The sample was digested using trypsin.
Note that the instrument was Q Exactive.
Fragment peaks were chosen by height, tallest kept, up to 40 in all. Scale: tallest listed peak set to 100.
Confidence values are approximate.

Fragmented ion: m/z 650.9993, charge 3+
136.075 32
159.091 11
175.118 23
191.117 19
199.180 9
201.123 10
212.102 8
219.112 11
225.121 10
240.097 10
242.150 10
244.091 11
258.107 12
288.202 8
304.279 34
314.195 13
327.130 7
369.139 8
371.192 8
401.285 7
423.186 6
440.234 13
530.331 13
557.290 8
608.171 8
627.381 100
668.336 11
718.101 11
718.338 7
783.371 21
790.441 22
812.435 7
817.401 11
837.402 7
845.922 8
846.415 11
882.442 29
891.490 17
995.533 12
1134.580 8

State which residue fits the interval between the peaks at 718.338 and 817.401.
The peaks are 99.063 apart, matching valine (V) with residue mass 99.068.

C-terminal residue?
Arginine, R.

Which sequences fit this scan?
AFEQELVDQTYPEILR, probability 99%

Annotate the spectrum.
imm. Y = 136.075, y1+ = 175.118, a2+ = 191.117, b2+ = 219.112, internal EQ-H2O = 240.097, internal DQ = 244.091, internal EQ = 258.107, y2+ = 288.202, y5++ = 314.195, internal QEL = 371.192, y3+ = 401.285, y4+ = 530.331, y5+ = 627.381, b6+ = 718.338, y6+ = 790.441, b7+ = 817.401, y7+ = 891.490, y9+ = 1134.580